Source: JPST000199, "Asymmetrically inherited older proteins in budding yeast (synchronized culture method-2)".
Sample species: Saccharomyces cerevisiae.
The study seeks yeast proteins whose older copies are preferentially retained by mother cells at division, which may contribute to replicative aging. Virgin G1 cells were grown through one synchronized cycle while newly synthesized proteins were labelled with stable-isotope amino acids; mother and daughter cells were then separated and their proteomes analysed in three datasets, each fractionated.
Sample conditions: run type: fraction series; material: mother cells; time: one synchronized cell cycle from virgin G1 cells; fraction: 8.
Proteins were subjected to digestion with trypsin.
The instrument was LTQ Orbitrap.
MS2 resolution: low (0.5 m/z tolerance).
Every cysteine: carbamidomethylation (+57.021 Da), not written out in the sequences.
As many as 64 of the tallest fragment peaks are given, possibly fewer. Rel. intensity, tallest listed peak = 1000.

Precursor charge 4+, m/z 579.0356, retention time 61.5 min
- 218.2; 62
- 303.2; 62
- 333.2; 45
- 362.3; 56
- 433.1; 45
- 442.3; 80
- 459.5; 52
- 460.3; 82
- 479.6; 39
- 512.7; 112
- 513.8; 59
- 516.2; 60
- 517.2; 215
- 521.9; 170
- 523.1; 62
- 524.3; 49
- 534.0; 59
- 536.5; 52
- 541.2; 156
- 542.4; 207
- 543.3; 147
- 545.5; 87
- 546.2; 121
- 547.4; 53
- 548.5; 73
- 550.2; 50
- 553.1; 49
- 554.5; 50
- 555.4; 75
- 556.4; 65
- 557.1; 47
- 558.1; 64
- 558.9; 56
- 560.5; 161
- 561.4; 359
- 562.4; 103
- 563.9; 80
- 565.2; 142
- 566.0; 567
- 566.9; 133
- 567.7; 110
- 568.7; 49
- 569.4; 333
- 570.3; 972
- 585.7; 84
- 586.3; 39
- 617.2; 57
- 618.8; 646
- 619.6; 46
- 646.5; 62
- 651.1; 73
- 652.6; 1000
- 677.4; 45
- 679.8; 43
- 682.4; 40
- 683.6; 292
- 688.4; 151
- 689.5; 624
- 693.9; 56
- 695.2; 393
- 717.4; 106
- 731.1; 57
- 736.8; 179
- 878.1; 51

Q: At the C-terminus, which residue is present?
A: Lysine, i.e. K.

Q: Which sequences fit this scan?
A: DDQTVESYHIQDGHSVHLVK[Label:13C(6)] (99%)

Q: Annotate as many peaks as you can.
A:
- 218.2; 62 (unknown)
- 303.2; 62 (unknown)
- 333.2; 45 (unknown)
- 362.3; 56 (unknown)
- 433.1; 45 (unknown)
- 442.3; 80 (unknown)
- 459.5; 52 (unknown)
- 460.3; 82 (b4)
- 479.6; 39 (unknown)
- 512.7; 112 (unknown)
- 513.8; 59 (unknown)
- 516.2; 60 (unknown)
- 517.2; 215 (unknown)
- 521.9; 170 (unknown)
- 523.1; 62 (unknown)
- 524.3; 49 (unknown)
- 534.0; 59 (unknown)
- 536.5; 52 (unknown)
- 541.2; 156 (b5-H2O)
- 542.4; 207 (unknown)
- 543.3; 147 (unknown)
- 545.5; 87 (unknown)
- 546.2; 121 (unknown)
- 547.4; 53 (unknown)
- 548.5; 73 (unknown)
- 550.2; 50 (unknown)
- 553.1; 49 (unknown)
- 554.5; 50 (unknown)
- 555.4; 75 (unknown)
- 556.4; 65 (unknown)
- 557.1; 47 (unknown)
- 558.1; 64 (unknown)
- 558.9; 56 (unknown)
- 560.5; 161 (unknown)
- 561.4; 359 (unknown)
- 562.4; 103 (unknown)
- 563.9; 80 (unknown)
- 565.2; 142 (unknown)
- 566.0; 567 (unknown)
- 566.9; 133 (unknown)
- 567.7; 110 (unknown)
- 568.7; 49 (unknown)
- 569.4; 333 (unknown)
- 570.3; 972 (unknown)
- 585.7; 84 (y15 3+ or b10-H2O 2+)
- 586.3; 39 (unknown)
- 617.2; 57 (unknown)
- 618.8; 646 (y16 3+)
- 619.6; 46 (unknown)
- 646.5; 62 (unknown)
- 651.1; 73 (unknown)
- 652.6; 1000 (y17 3+)
- 677.4; 45 (unknown)
- 679.8; 43 (unknown)
- 682.4; 40 (unknown)
- 683.6; 292 (unknown)
- 688.4; 151 (unknown)
- 689.5; 624 (unknown)
- 693.9; 56 (unknown)
- 695.2; 393 (y18 3+)
- 717.4; 106 (unknown)
- 731.1; 57 (unknown)
- 736.8; 179 (unknown)
- 878.1; 51 (y15 2+)

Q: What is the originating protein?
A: Ubiquitin domain-containing protein DSK2 (DSK2, P48510), residues 53 to 72.

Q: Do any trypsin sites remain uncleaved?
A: There are none.